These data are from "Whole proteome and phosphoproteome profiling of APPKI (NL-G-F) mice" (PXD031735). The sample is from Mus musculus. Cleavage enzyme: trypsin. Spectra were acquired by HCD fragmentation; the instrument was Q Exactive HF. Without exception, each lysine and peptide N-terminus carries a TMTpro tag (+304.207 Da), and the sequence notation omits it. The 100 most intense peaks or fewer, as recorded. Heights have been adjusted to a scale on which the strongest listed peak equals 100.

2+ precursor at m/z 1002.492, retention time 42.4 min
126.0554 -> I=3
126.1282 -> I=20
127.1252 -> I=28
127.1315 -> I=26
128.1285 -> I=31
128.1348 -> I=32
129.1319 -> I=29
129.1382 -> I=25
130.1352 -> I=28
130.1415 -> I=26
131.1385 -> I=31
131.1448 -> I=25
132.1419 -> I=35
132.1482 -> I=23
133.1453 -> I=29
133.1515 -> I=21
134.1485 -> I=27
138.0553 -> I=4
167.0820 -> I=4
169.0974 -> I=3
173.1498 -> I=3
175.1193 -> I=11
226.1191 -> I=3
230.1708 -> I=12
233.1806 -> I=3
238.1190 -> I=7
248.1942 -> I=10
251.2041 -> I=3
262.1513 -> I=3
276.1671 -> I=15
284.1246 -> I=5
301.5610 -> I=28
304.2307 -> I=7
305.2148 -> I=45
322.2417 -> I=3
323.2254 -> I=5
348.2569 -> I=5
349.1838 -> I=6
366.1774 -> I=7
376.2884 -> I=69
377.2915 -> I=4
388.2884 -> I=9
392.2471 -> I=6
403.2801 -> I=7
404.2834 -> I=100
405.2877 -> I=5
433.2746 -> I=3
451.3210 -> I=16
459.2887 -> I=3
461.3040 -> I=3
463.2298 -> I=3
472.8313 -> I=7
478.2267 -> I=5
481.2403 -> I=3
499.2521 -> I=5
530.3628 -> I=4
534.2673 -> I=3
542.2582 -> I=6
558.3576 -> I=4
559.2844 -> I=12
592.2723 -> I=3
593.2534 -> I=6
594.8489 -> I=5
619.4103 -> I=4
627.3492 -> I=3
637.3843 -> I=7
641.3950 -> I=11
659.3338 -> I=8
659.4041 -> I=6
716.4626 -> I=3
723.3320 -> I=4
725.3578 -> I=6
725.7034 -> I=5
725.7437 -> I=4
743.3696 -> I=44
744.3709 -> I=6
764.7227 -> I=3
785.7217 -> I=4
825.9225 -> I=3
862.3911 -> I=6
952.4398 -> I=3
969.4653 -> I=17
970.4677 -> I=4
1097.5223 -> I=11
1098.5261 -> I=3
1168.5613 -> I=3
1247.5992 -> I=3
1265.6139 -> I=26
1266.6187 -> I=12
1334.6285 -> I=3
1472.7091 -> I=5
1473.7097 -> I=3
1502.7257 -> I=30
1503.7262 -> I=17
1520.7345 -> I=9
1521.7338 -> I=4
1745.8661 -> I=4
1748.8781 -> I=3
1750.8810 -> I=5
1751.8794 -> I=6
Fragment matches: 175.1193 y(1) +R, 276.1671 y(2) +T, 559.2844 y(5) +PGE, 743.3696 y(7) +PS, 969.4653 y(9) +PE, 1097.5223 y(11) +GA, 1168.5613 y(12) +A, 1265.6139 y(13) +P, 404.2834 b(1) +V, 542.2582 y(5)-NH3, 725.3578 y(7)-H2O, 952.4398 y(9)-NH3, 1247.5992 y(13)-H2O, 1334.6285 y(14)-H3PO4, 1502.7257 y(16)-H3PO4, 641.3950 b(4)-H3PO4, 376.2884 a(1), 169.0974 internal PA, 226.1191 internal PAG, 284.1246 internal PGE, 305.2148 tag ion, 126.1282 tag reporter, 127.1252 tag reporter, 127.1315 tag reporter, 128.1285 tag reporter, 128.1348 tag reporter, 129.1319 tag reporter, 129.1382 tag reporter, 130.1352 tag reporter, 130.1415 tag reporter, 131.1385 tag reporter, 131.1448 tag reporter, 132.1419 tag reporter, 132.1482 tag reporter, 133.1453 tag reporter, 133.1515 tag reporter, 134.1485 tag reporter, 377.2915 a(1) iso1, 405.2877 b(1) iso1, 744.3709 y(7) iso1, 970.4677 y(9) iso1, 1098.5261 y(11) iso1, 1266.6187 y(13) iso1, 1503.7262 y(16)-H3PO4 iso1
Putative peptide: VPAS(ph)PAGAPEPSPGETR (prob. 99%)
Calculated monoisotopic mass: 2002.9686 Da
Cleavages seen: 9 of 16
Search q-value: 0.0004
Protein match: Transmembrane 217, retrotransposed (Tmem271rt, A0A1Y7VLQ2)
Position in protein: 92-108
Precursor neutral mass: 2002.969 Da
Stretches of unproven order: P2-S4, G7-A8, P9-E10, P11-S12, P13-E15